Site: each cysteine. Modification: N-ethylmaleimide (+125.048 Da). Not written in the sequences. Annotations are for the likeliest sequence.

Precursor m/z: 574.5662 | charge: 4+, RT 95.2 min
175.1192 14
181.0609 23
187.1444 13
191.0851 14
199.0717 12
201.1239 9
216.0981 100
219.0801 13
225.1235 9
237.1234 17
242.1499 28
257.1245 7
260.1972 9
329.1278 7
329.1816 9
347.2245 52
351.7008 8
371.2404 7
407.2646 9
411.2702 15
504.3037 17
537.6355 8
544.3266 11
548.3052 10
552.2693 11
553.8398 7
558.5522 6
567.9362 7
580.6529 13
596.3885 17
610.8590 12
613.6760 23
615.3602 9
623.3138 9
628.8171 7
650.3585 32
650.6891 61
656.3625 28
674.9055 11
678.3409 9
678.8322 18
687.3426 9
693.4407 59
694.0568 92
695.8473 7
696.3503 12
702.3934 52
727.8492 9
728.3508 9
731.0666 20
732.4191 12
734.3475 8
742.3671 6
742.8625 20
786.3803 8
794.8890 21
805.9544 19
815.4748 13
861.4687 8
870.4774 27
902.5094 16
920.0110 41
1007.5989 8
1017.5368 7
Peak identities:
| m/z | ion |
|---|---|
| 216.0981 | b2 |
| 694.0568 | y18³⁺ |
| 693.4407 | y6 |
| 347.2245 | y6²⁺ |
| 920.0110 | y16²⁺ |
| 242.1499 | QI internal |
| 656.3625 | y17³⁺ |
| 870.4774 | y15²⁺ |
| 613.6760 | y16³⁺ |
| 805.9544 | y14²⁺ |
| 596.3885 | y5 |
| 504.3037 | y9²⁺ |
| 411.2702 | y7²⁺ |
| 175.1192 | y1 |
| 580.6529 | y15³⁺ |
| 610.8590 | y11²⁺ |
| 199.0717 | b2-NH3 |
| 732.4191 | y13²⁺ |
| 674.9055 | y12²⁺ |
| 329.1816 | b3 |
| 1007.5989 | y9 |
| 537.6355 | y14³⁺ |
| 861.4687 | y15-H2O²⁺ |
| 371.2404 | y3 |
| 553.8398 | y10²⁺ |
Potential peptides:
  SQIQVEFDKNVGEKPPKPVR: high, 99%
Monoisotopic mass: 2294.2383 Da; Error: -1.1 ppm; Explained intensity: 54%; Neutral mass: 2294.236 Da
Further peaks fit a co-eluting peptide: MSQQNNDSISAHFIK (3+), giving b2 219.0801, y2 260.1972, y3 407.2646, y4 544.3266, y5 615.3602, y6 702.3934, y7 815.4748, y8 902.5094, y9 1017.5368

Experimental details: Organism: Drosophila melanogaster. Experimental condition: strain: S2R+; material: cells; genotype: control knockdown (lacZ dsRNA). The enzyme used for digestion was trypsin. Acquisition: HCD on Q Exactive Plus.